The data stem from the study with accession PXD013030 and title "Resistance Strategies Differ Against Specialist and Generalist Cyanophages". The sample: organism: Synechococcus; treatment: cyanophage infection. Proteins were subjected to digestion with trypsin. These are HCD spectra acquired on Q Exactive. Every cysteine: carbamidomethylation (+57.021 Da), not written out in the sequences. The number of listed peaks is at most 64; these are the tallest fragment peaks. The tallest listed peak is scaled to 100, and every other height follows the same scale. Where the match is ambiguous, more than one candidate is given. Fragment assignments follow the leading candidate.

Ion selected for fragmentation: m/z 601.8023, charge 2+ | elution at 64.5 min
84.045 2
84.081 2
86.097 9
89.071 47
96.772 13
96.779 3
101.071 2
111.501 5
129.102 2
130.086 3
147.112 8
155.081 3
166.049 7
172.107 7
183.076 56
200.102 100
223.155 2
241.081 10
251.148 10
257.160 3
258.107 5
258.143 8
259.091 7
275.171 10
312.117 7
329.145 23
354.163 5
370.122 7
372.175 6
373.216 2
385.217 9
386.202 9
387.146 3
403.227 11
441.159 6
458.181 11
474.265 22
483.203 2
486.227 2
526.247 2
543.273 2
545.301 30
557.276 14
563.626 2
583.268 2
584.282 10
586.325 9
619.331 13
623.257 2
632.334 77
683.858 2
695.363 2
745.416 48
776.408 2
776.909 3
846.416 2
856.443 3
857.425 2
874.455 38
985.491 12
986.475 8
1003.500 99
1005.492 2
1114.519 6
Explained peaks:
m/z 147.112: y1
m/z 275.171: y2
m/z 403.227: y3
m/z 474.265: y4
m/z 545.301: y5
m/z 632.334: y6
m/z 745.416: y7
m/z 373.216: y7++
m/z 874.455: y8
m/z 1003.500: y9
m/z 200.102: b2
m/z 329.145: b3
m/z 458.181: b4
m/z 129.102: y1-H2O
m/z 130.086: y1-NH3
m/z 257.160: y2-H2O
m/z 258.143: y2-NH3
m/z 385.217: y3-H2O
m/z 386.202: y3-NH3
m/z 856.443: y8-H2O
m/z 857.425: y8-NH3
m/z 985.491: y9-H2O
m/z 986.475: y9-NH3
m/z 557.276: y10-H2O++
m/z 183.076: b2-NH3
m/z 312.117: b3-NH3
m/z 441.159: b4-NH3
m/z 172.107: a2
m/z 241.081: internal EE-H2O
m/z 258.107: internal QE
m/z 259.091: internal EE
m/z 354.163: internal EEL-H2O
m/z 372.175: internal EEL
m/z 387.146: internal QEE
m/z 84.045: immonium E-H2O
m/z 84.081: immonium K-NH3
m/z 86.097: immonium L/I
m/z 101.071: immonium Q
Plausible peptides:
  AQEELSAAQQK | very high, 99%
PTMs: none
Precursor mass error: -3.2 ppm
Explained intensity: 80%
Bonds covered: 9 of 10
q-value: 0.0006